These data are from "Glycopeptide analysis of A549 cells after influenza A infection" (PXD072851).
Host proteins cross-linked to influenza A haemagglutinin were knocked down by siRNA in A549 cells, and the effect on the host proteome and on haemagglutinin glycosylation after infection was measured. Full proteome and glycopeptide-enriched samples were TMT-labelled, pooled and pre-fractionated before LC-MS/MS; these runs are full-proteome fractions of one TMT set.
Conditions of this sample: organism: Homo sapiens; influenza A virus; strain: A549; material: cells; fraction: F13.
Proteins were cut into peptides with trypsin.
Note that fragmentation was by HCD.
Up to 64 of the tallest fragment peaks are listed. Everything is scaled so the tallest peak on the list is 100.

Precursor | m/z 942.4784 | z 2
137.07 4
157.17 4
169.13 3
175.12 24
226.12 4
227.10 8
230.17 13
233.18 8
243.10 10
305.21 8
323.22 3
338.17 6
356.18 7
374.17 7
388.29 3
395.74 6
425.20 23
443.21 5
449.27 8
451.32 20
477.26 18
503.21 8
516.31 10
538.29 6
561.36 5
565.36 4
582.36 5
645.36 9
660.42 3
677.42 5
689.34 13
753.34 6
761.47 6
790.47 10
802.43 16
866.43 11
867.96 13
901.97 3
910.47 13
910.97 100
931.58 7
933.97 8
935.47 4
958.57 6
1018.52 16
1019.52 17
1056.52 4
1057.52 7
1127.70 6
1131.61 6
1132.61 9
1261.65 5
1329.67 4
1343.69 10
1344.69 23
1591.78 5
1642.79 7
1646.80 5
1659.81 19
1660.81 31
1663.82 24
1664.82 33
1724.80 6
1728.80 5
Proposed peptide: [TMTpro]-GDM[Oxidation]EIPFEEVLER
Chance of being right: 99%
Not ruled out: n/a
PTMs: a TMTpro tag on the N-terminus and oxidation on M3
Chemical formula: C76[13C]7H131N17[15N]2O28S
Calculated monoisotopic mass: 1882.9307 Da
Mass error: +6.1 ppm
Matched intensity: 27%
Protein match: Wolframin (WFS1, O76024)
Organism: Homo sapiens
Residues the ladder does not order: G1-D2, M3-E4, P6-E8, V10-E12
Peak labels: 175.12: y1; 305.21: tag ion; 449.27: a2; 477.26: b2; 516.31: y4; 645.36: y5; 689.34: b4-CH4SO; 753.34: b4; 802.43: b5-CH4SO; 866.43: b5; 910.47: precursor-CH4SO^2; 933.97: precursor-NH3^2; 1018.52: y8; 1019.52: y8 M+1; 1131.61: y9; 1343.69: y11-CH4SO